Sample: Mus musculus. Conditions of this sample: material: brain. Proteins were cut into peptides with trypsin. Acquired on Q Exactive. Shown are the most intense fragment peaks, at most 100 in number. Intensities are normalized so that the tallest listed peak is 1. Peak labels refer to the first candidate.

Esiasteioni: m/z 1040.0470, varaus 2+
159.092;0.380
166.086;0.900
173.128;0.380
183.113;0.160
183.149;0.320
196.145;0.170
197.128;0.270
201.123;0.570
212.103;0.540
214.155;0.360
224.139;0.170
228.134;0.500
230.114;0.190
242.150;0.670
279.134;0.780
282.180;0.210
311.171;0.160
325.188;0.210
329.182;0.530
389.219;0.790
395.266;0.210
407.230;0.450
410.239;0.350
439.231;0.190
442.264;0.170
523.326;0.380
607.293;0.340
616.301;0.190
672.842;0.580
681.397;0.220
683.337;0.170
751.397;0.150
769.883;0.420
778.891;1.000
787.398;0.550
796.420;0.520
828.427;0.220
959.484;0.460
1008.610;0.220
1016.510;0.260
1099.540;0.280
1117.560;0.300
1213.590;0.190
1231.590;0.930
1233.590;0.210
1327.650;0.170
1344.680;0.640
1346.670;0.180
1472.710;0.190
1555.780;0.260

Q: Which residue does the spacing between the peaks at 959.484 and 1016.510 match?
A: Gap of 57.026 observed, consistent with residue mass 57.021 for glycine (G).

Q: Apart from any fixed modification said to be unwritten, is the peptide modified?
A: The answer is no.

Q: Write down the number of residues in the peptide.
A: Length: 19 residues.

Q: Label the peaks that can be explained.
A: 166.086 y1 +F | 407.230 y3 +QL | 395.266 b4 | 523.326 b5 +Q | 681.397 b7 +SA | 796.420 b8 +D | 959.484 b9 +Y | 1016.510 b10 +G | 1117.560 b11 +T | 1231.590 b12 +N | 1344.680 b13 +L | 389.219 y3-18 | 1099.540 b11-18 | 1213.590 b12-18 | 1327.650 b13-17 | 1555.780 b15-18 | 183.149 a2 | 282.180 int. PLA | 311.171 int. TNL-18 | 329.182 int. TNL | 410.239 int. PLAQ | 442.264 int. LQTV

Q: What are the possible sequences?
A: LPLAQSADYGTNLQTVQLF
Estimated probability: 90%

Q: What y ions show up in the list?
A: y1 and y3.

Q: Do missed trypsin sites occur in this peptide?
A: No site was missed.

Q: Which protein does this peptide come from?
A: Spectrin beta chain, erythrocytic (Sptb, P15508), residues 1490 to 1508.

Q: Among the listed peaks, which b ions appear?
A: b4, b5, b7, b8, b9, b10, b11, b12 and b13.